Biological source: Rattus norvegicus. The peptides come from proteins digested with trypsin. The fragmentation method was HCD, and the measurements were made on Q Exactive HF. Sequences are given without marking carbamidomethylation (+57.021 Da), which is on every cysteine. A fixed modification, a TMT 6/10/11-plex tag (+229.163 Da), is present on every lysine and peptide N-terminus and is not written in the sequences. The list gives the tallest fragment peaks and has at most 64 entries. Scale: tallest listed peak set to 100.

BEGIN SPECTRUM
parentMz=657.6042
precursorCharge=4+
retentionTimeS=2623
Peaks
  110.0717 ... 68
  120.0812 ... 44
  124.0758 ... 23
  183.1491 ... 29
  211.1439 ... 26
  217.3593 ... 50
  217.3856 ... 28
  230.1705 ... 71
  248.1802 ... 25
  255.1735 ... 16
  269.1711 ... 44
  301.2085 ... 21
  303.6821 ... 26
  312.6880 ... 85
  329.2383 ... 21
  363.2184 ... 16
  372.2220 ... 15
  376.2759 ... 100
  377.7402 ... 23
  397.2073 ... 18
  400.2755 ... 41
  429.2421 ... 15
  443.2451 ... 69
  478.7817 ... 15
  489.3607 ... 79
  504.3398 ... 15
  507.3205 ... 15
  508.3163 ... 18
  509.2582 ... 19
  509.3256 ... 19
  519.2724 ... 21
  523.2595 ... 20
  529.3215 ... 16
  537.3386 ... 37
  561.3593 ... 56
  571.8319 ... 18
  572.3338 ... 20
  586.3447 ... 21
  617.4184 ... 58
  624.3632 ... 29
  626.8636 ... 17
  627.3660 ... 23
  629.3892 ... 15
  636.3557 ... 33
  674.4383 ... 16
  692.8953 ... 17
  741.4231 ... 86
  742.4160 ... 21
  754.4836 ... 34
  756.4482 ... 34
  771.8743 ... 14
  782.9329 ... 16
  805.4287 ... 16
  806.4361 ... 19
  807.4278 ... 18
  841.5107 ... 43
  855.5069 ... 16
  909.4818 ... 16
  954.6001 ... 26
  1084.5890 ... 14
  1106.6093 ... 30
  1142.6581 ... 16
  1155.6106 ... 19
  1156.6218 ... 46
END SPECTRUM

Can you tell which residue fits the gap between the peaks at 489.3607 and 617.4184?
A difference of 128.0577 is observed; it matches glutamine (Q), residue mass 128.0586.

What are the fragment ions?
376.2759 [y1+], 489.3607 [y2+], 617.4184 [y3+], 754.4836 [y4+], 377.7402 [y4++], 841.5107 [y5+], 954.6001 [y6+], 1142.6581 [y8+], 571.8319 [y8++], 636.3557 [y9++], 692.8953 [y10++], 741.4231 [y11++], 329.2383 [b1+], 400.2755 [b2+], 537.3386 [b3+], 269.1711 [b3++], 624.3632 [b4+], 312.6880 [b4++], 443.2451 [b6++], 523.2595 [b7++], 771.8743 [b12++], 782.9329 [y12-H2O++], 303.6821 [b4-H2O++], 183.1491 [int(PI-CO)], 211.1439 [int(PI)], 397.2073 [int(PIEG)], 110.0717 [imm. H], 120.0812 [imm. F], 230.1705 [intact tag], 572.3338 [y8++ M+1]

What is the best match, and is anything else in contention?
VAHSFNCTPIEGMLSHQLK
Match confidence: 0.99